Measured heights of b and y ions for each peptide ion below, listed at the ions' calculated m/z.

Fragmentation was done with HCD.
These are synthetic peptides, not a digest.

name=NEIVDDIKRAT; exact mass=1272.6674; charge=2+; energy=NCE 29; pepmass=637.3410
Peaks
(120.066 0.6) <y1>
(191.103 0.7) <y2>
(244.093 100.0) <b2>
(294.695 0.5) <y5++>
(347.204 11.1) <y3>
(352.208 2.0) <y6++>
(357.177 58.5) <b3>
(409.722 3.8) <y7++>
(456.245 6.7) <b4>
(459.256 12.8) <y8++>
(464.243 0.5) <b8++>
(475.299 10.0) <y4>
(515.798 40.2) <y9++>
(542.293 3.7) <b9++>
(577.812 6.4) <b10++>
(580.320 10.3) <y10++>
(588.383 15.8) <y5>
(686.299 2.8) <b6>
(703.410 20.7) <y6>
(799.383 0.8) <b7>
(818.437 58.5) <y7>
(917.505 90.2) <y8>
(927.478 3.7) <b8>
(1030.589 35.7) <y9>
(1159.632 1.0) <y10>

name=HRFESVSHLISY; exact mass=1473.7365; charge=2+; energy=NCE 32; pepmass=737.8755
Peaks
(182.081 23.9) <y1>
(269.113 10.6) <y2>
(422.209 8.0) <b7++>
(490.738 100.0) <b8++>
(547.281 59.1) <b9++>
(603.823 11.4) <b10++>
(647.339 7.3) <b11++>
(756.379 19.2) <b6>
(843.411 59.8) <b7>
(980.470 30.3) <b8>
(1093.554 6.9) <b9>

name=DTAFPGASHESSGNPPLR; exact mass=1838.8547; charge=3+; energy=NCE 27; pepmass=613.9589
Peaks
(175.119 0.8) <y1>
(217.082 5.1) <b2>
(241.658 0.9) <y4++>
(288.119 12.2) <b3>
(385.256 0.8) <y3>
(435.187 2.6) <b4>
(482.309 4.5) <y4>
(547.273 1.6) <y10++>
(590.789 1.4) <y11++>
(626.307 1.4) <y12++>
(653.373 0.8) <y6>
(654.818 4.4) <y13++>
(703.345 100.0) <y14++>
(740.405 0.9) <y7>
(776.879 17.3) <y15++>
(812.397 15.5) <y16++>
(827.437 3.0) <y8>
(956.480 2.4) <y9>
(1093.538 1.7) <y10>
(1180.571 0.7) <y11>
(1308.629 0.3) <y13>

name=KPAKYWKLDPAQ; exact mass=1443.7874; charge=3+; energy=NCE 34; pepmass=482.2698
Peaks
(147.076 100.0) <y1>
(218.114 8.4) <y2>
(226.155 7.8) <b2>
(294.679 0.8) <b5++>
(297.192 13.8) <b3>
(315.166 10.7) <y3>
(387.719 1.5) <b6++>
(425.287 5.1) <b4>
(430.193 1.9) <y4>
(451.766 3.2) <b7++>
(508.308 5.3) <b8++>
(565.821 16.7) <b9++>
(574.809 1.2) <y9++>
(588.350 2.9) <b5>
(614.348 4.3) <b10++>
(649.866 12.8) <b11++>
(658.854 3.1) <y11++>
(671.372 2.5) <y6>
(774.430 7.2) <b6>
(857.452 2.8) <y7>
(902.525 2.5) <b7>
(1015.609 2.3) <b8>
(1020.515 2.4) <y8>
(1130.636 5.3) <b9>

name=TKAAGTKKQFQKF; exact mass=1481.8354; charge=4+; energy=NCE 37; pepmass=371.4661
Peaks
(166.086 88.3) <y1>
(230.150 62.8) <b2>
(285.158 6.2) <y4++>
(294.181 100.0) <y2>
(301.187 24.1) <b3>
(372.224 13.6) <b4>
(422.240 17.3) <y3>
(429.246 12.9) <b5>
(477.282 6.4) <y7++>
(527.806 10.9) <y8++>
(556.317 16.8) <y9++>
(569.308 13.9) <y4>
(591.835 13.2) <y10++>
(627.354 10.4) <y11++>
(697.367 8.1) <y5>
(825.462 17.3) <y6>
(953.557 8.0) <y7>

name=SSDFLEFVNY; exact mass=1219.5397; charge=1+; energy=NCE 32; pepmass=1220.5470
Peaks
(290.098 94.8) <b3>
(296.124 60.0) <y2>
(437.167 100.0) <b4>
(550.251 86.9) <b5>
(679.293 97.4) <b6>
(826.362 61.4) <b7>

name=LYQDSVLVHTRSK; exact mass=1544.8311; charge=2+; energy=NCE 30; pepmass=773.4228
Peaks
(147.113 8.1) <y1>
(277.155 33.3) <b2>
(405.213 14.0) <b3>
(491.294 39.6) <y4>
(513.806 16.3) <y9++>
(520.240 17.8) <b4>
(628.353 100.0) <y5>
(635.349 66.4) <y11++>
(700.370 21.0) <b12++>
(716.881 53.6) <y12++>
(727.421 64.5) <y6>
(840.505 81.5) <y7>
(939.573 30.8) <y8>
(1026.605 49.5) <y9>
(1055.552 25.7) <b9>
(1141.632 76.6) <y10>
(1269.691 32.4) <y11>

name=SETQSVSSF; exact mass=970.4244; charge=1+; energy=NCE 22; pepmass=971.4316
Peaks
(217.082 7.2) <b2>
(253.118 2.3) <y2>
(318.130 7.1) <b3>
(340.150 7.8) <y3>
(439.219 3.0) <y4>
(446.188 24.9) <b4>
(526.251 23.6) <y5>
(533.220 55.1) <b5>
(632.289 100.0) <b6>
(654.309 15.0) <y6>
(719.321 53.9) <b7>
(755.357 28.7) <y7>
(806.353 31.0) <b8>

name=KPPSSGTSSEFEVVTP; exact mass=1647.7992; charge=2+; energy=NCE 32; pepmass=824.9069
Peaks
(116.071 66.9) <y1>
(217.118 100.0) <y2>
(226.155 6.0) <b2>
(316.187 2.5) <y3>
(410.240 2.9) <b4>
(479.727 6.0) <b10++>
(497.272 1.9) <b5>
(553.262 11.3) <b11++>
(617.783 44.5) <b12++>
(655.341 3.8) <b7>
(667.317 15.3) <b13++>
(716.851 3.1) <b14++>
(742.373 4.3) <b8>
(767.375 12.6) <b15++>
(829.405 3.9) <b9>
(958.448 38.6) <b10>
(1105.516 22.7) <b11>
(1234.559 84.8) <b12>
(1333.627 53.7) <b13>
(1432.695 34.6) <b14>
(1533.743 8.2) <b15>

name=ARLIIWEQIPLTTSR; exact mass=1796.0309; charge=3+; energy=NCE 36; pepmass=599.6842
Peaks
(175.119 6.7) <y1>
(228.146 1.2) <b2>
(262.151 1.7) <y2>
(284.202 0.9) <b5++>
(337.695 10.9) <y6++>
(341.230 1.6) <b3>
(363.199 3.1) <y3>
(377.242 0.9) <b6++>
(441.763 1.0) <b7++>
(454.314 6.7) <b4>
(464.246 18.9) <y4>
(567.398 22.8) <b5>
(577.330 11.2) <y5>
(674.383 100.0) <y6>
(753.477 17.1) <b6>
(787.467 6.8) <y7>
(882.520 22.9) <b7>
(915.526 4.9) <y8>
(1010.578 30.7) <b8>
(1123.662 3.3) <b9>

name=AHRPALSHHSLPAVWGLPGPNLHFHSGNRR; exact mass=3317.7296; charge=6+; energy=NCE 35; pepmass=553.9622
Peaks
(175.119 40.8) <y1>
(209.103 5.9) <b2>
(216.131 5.1) <b6+++>
(363.691 5.4) <y6++>
(365.204 7.2) <b3>
(365.525 4.4) <b10+++>
(403.220 3.7) <b11+++>
(413.215 3.5) <y10+++>
(435.571 5.2) <b12+++>
(437.226 13.3) <y7++>
(445.566 18.7) <y11+++>
(464.573 12.9) <y12+++>
(496.924 100.0) <y13+++>
(504.268 17.6) <b9++>
(505.755 18.7) <y8++>
(533.294 11.3) <b5>
(547.784 26.8) <b10++>
(553.626 7.9) <y15+++>
(562.297 17.3) <y9++>
(573.306 7.6) <b16+++>
(589.316 13.7) <y5>
(604.326 40.6) <b11++>
(619.318 22.7) <y10++>
(652.852 7.8) <b12++>
(662.359 10.2) <b19+++>
(667.845 35.3) <y11++>
(688.371 61.1) <b13++>
(696.356 76.0) <y12++>
(726.375 7.7) <y6>
(737.905 23.9) <b14++>
(744.882 59.0) <y13++>
(829.935 8.7) <y15++>
(830.945 7.9) <b15++>
(859.455 20.5) <b16++>
(870.469 17.9) <b8>

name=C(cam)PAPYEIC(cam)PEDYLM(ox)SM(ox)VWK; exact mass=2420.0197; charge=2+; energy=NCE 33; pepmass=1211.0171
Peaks
(258.091 14.0) <b2>
(329.128 100.0) <b3>
(333.192 13.9) <y2>
(426.181 4.1) <b4>
(589.244 4.4) <b5>
(718.286 13.8) <b6>
(813.363 4.2) <y6>
(831.371 15.5) <b7>
(991.401 13.3) <b8>
(1046.957 6.5) <y16++>
(1430.633 12.3) <y11>
(1590.664 5.6) <y12>

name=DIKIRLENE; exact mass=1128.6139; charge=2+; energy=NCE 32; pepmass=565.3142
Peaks
(148.060 15.2) <y1>
(229.118 9.6) <b2>
(262.103 14.4) <y2>
(313.703 1.6) <b5++>
(357.213 3.1) <b3>
(391.146 1.0) <y3>
(434.766 11.0) <b7++>
(451.259 87.1) <y7++>
(470.297 6.1) <b4>
(491.788 9.4) <b8++>
(504.230 1.4) <y4>
(507.801 50.7) <y8++>
(626.398 8.4) <b5>
(660.331 38.6) <y5>
(739.482 4.6) <b6>
(773.415 100.0) <y6>
(868.525 19.6) <b7>
(901.510 93.6) <y7>
(982.568 6.6) <b8>

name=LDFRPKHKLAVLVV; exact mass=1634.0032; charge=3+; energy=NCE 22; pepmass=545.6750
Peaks
(118.086 29.7) <y1>
(217.155 16.7) <y2>
(229.118 1.8) <b2>
(330.239 0.6) <y3>
(439.795 2.2) <y8++>
(447.751 0.7) <b7++>
(532.288 0.6) <b4>
(568.340 0.4) <b9++>
(603.859 1.1) <b10++>
(653.393 9.8) <b11++>
(703.953 3.4) <y12++>
(709.935 71.1) <b12++>
(757.436 1.6) <b6>
(759.469 100.0) <b13++>
(761.467 1.4) <y13++>